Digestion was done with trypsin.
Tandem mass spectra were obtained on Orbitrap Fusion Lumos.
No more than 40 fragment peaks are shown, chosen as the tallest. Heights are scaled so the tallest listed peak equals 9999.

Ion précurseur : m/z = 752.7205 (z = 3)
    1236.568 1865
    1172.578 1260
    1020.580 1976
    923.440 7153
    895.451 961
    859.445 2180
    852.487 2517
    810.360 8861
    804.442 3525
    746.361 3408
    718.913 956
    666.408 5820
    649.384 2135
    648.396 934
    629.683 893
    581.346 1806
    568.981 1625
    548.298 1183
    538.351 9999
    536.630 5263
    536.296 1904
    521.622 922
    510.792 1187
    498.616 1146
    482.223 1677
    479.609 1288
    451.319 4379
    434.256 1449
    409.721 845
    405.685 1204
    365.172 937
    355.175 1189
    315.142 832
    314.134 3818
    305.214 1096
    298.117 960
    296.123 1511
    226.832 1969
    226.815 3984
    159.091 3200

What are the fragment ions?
[(538.351, "y2"), (810.360, "b4"), (923.440, "b5"), (666.408, "y3"), (451.319, "y1"), (314.134, "internal PTD"), (746.361, "b4-CH4SO"), (159.091, "imm(W)"), (852.487, "y4"), (859.445, "b5-CH4SO"), (649.384, "y3-NH3"), (1020.580, "y6"), (1236.568, "b8"), (482.223, "internal PTDPA"), (296.123, "internal PTD-H2O"), (434.256, "b1"), (1172.578, "b8-CH4SO"), (355.175, "internal PAW"), (510.792, "y6 2+"), (548.298, "b2"), (305.214, "cleaved tag"), (895.451, "a5"), (648.396, "y3-H2O"), (315.142, "internal WQ")]

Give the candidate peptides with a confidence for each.
1. (tmtpro)-ENM(ox)DLPTDPAWQSK(tmtpro)	very high

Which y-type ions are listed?
y1, y2, y3, y4 and y6.

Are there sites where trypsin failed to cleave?
No site was missed.

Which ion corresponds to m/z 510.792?
m/z 510.792 represents y6 2+, namely the last 6 residues (PAWQSK), charge 2+.

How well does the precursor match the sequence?
Referenced to the computed m/z of 752.7203, the error is +0.3 ppm.